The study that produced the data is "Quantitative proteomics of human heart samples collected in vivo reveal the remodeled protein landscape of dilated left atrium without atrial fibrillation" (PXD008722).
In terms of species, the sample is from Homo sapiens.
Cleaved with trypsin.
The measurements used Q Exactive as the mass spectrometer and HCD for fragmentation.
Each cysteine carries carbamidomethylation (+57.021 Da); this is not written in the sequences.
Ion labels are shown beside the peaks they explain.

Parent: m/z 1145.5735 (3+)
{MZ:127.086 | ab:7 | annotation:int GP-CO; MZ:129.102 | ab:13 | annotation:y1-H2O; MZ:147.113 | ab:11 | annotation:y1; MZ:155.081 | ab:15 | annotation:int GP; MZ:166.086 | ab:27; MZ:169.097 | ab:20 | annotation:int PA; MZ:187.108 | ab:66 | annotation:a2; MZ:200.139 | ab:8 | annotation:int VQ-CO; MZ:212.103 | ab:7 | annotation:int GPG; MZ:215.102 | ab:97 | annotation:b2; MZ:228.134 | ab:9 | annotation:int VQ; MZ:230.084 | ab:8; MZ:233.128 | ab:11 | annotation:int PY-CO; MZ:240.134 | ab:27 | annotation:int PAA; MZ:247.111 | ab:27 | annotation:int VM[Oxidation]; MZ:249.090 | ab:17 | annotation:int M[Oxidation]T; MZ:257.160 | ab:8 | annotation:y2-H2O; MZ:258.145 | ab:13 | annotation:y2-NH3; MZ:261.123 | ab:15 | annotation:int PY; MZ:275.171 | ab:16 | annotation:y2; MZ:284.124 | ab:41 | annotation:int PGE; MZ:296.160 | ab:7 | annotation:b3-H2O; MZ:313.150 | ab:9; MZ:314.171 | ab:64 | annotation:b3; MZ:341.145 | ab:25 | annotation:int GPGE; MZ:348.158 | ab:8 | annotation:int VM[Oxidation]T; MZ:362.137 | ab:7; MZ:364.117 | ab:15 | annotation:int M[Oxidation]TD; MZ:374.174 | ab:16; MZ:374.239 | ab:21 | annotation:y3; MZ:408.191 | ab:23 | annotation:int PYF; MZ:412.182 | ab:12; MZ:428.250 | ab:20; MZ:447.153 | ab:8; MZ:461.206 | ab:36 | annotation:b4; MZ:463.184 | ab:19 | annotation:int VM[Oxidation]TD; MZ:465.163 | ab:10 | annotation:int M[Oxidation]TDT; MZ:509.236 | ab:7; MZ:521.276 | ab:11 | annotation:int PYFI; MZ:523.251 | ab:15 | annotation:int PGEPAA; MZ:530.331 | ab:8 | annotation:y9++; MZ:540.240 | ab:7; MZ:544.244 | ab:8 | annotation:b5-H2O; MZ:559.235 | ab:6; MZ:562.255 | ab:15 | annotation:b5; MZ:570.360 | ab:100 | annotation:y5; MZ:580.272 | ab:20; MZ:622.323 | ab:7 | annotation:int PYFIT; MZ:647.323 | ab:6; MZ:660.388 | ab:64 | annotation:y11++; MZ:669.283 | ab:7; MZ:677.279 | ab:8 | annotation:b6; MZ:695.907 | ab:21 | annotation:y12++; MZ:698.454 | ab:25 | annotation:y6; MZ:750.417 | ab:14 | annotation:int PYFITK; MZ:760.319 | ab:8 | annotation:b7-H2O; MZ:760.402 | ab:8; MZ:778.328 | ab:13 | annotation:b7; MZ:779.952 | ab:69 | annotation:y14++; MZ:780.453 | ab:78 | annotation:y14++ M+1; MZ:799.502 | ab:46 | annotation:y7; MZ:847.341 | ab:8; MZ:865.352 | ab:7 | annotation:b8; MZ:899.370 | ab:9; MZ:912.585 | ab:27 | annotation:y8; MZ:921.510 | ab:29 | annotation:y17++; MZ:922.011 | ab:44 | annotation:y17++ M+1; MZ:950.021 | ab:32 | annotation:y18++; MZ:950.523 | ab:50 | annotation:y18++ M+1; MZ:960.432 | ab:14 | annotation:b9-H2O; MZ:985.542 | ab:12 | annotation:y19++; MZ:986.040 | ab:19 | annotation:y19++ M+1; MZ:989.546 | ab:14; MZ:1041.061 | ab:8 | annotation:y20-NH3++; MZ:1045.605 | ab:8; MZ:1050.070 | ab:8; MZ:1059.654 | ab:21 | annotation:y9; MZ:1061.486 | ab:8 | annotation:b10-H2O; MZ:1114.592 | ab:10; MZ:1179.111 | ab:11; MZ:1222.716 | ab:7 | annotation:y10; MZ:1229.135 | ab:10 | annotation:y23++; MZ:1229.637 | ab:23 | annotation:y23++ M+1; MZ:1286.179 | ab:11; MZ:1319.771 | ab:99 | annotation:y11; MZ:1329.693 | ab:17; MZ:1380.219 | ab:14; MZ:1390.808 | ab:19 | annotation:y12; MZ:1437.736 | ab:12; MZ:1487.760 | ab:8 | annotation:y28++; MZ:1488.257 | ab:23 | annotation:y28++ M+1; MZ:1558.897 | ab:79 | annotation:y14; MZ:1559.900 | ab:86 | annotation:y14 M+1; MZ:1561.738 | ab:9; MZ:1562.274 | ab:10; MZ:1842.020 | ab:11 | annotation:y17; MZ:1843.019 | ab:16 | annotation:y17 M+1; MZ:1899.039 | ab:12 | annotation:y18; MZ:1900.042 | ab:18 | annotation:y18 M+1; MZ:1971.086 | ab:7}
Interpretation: DVVM[Oxidation]TDTSLTEEQAGPGEPAAPYFITKPVVQK
Estimated probability: 0.99
Molecular formula: C152H240N36O52S | Monoisotopic mass: 3433.6963 Da | Mass error: +0.7 ppm | Matched intensity: 85% | Bonds covered: 23 of 31 | Protein match: Titin (TTN, Q8WZ42) | Protein positions: 1061-1092 | Protein's organism: Homo sapiens